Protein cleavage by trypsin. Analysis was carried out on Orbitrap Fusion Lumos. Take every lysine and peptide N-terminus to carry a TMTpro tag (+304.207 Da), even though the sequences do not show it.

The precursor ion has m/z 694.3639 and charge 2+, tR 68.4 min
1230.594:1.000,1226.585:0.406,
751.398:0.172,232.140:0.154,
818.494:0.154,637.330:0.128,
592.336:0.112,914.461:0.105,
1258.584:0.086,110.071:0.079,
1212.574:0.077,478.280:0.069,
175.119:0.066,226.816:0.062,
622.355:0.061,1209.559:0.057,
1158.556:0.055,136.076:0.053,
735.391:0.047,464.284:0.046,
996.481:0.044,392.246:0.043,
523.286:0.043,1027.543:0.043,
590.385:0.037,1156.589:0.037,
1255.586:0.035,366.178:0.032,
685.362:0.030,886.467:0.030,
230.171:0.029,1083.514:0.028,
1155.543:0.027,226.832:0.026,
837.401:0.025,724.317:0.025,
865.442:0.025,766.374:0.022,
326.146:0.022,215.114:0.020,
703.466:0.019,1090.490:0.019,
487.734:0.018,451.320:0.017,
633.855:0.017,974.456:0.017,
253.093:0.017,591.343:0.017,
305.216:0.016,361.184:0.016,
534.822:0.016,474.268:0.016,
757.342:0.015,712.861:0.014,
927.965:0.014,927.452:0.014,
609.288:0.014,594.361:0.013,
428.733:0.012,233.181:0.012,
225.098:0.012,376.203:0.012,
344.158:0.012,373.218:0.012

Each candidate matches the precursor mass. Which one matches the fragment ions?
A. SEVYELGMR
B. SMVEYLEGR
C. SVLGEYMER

B, namely SMVEYLEGR. Count of matched b and y ions: 3 for A, 15 for B and 3 for C.

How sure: near certain
Assigned peaks: 136.076: imm(Y), 175.119: y1, 215.114: y2-NH3, 232.140: y2, 305.216: intact tag, 344.158: y3-NH3, 361.184: y3, 392.246: b1, 474.268: y4, 523.286: b2, 594.361: a3, 622.355: b3, 637.330: y5, 685.362: precursor-H2O^2, 751.398: b4, 766.374: y6, 865.442: y7, 886.467: a5, 914.461: b5, 996.481: y8, 1027.543: b6, 1156.589: b7